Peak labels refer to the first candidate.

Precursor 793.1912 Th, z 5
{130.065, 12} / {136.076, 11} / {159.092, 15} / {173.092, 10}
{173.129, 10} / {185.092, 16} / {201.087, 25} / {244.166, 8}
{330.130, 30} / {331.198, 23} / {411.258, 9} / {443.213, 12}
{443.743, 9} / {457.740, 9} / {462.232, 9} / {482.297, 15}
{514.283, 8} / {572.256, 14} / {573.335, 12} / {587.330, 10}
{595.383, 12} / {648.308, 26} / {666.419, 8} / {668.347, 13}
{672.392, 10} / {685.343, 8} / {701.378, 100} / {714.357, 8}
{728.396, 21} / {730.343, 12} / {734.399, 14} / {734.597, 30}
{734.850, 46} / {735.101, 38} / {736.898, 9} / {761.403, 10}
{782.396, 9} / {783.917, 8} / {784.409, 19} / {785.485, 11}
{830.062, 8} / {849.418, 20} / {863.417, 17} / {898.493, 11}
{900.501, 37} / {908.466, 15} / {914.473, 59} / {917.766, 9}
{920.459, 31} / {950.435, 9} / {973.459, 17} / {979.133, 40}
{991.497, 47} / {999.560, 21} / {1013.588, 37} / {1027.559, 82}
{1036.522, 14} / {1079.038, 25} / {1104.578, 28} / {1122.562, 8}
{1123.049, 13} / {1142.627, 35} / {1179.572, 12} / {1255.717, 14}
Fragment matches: 462.232 = y4, 648.308 = y5 +W, 761.403 = y6 +I, 908.466 = y7 +F, 1036.522 = y8 +Q, 668.347 = y11 2+ +NGK, 782.396 = y13 2+ +LD, 1079.038 = y18 2+, 1122.562 = y19 2+ +S, 1179.572 = y20 2+ +N, 863.417 = y22 3+ +TE, 917.766 = y23 3+ +Y, 979.133 = y25 3+ +PS, 728.396 = b6, 914.473 = b7 +W, 457.740 = b7 2+, 1027.559 = b8 +L, 514.283 = b8 2+, 173.129 = a2, 136.076 = imm. Y, 159.092 = imm. W
Putative peptide: TVIREEWLPSYTENSPEMHVLDNGKQFIWASER
Probability: 90%
Mods: none
Chemical formula: C177H265N47O55S
Precursor mass error: +2.3 ppm
Intensity explained: 33%
Bond coverage: 15 of 32
Source protein: Dipeptidyl-peptidase IV (Celly_3275, F0RF75)
Taxon: Cellulophaga lytica
Stretches of unproven order: T1-E6, P9-S10, T12-E13, P16-V20, L21-D22, N23-K25, A30-R33
Apparently also in the isolation window: IAPSLLAADFGNLQR/2 at m/z 793.44, with 482.297 = b5, 587.330 = y5, 595.383 = b6, 666.419 = b7, 734.399 = y6, 849.418 = y7, 920.459 = y8, 991.497 = y9, 999.560 = b10, 1104.578 = y10

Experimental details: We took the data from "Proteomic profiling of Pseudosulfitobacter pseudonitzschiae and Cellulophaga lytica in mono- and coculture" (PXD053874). The study covers Cellulophaga lytica and Pseudosulfitobacter pseudonitzschiae. Sample details: material: cells from agar colonies; medium: RMAR agar (1.2% agar). Protein cleavage by trypsin. The spectra come from Orbitrap Exploris 480, and fragmentation was by HCD.